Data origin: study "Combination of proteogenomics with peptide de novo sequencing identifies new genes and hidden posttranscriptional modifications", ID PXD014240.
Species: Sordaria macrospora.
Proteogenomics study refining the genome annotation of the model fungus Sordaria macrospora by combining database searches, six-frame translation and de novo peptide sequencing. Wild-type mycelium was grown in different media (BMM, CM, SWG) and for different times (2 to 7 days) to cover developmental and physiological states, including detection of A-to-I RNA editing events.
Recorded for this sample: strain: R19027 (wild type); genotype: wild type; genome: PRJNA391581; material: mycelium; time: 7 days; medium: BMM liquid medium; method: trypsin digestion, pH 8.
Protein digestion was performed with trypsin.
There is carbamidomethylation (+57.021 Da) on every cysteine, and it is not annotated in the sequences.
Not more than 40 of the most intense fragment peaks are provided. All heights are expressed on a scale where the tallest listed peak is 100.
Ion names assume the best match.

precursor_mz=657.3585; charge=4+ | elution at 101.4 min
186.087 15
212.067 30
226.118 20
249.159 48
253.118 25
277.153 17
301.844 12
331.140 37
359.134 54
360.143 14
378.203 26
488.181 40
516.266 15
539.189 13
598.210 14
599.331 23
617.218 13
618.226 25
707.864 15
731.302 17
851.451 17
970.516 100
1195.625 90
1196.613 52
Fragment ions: int AN (186.087), int PQ (226.118), a2 (249.159), b2 (277.153), b3 (378.203), y4 (516.266), y10 (970.516), y12 (1195.625)
Proposed peptide: YLTPDFILAVANLPQGGGAVLHGFR (low)